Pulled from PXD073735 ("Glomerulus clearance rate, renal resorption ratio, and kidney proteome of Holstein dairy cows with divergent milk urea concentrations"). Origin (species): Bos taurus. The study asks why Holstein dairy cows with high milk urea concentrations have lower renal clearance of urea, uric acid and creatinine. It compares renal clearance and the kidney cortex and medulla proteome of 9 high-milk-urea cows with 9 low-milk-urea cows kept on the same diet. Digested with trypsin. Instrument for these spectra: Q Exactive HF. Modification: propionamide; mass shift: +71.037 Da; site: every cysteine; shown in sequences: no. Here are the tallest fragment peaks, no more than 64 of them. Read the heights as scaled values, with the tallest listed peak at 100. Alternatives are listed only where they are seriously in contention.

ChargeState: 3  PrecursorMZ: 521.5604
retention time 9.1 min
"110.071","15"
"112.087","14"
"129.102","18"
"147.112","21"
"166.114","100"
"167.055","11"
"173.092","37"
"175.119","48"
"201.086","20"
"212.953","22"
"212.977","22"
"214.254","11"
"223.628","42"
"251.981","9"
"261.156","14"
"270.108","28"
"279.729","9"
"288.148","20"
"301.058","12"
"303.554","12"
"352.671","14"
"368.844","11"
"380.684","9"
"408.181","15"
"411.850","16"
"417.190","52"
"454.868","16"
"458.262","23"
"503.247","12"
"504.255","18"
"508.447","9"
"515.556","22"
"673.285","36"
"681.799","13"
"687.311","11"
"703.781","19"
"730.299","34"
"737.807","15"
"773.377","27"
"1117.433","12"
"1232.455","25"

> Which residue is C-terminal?
Residue: arginine (R).

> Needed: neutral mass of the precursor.
In daltons, 1561.659, from (m/z − 1.00728) × 3.

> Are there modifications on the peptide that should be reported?
No, nothing to report.

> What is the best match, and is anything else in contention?
#1 AEEERDEEEDRR	secure, 99%

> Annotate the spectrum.
175.119 (y1 +R), 166.114 (y2^2 +R), 223.628 (y3^2 +D), 288.148 (y4^2 +E), 352.671 (y5^2 +E), 417.190 (y6^2 +E), 411.850 (y9^3 +ERD), 681.799 (y10^2 +E), 454.868 (y10^3), 201.086 (b2 +AE), 730.299 (b6), 1117.433 (b9 +EEE), 1232.455 (b10 +D), 687.311 (y5-NH3), 408.181 (y6-H2O^2), 673.285 (y10-NH3^2), 737.807 (y11-NH3^2), 173.092 (a2), 515.556 (precursor-H2O^3), 112.087 (imm. R-NH3)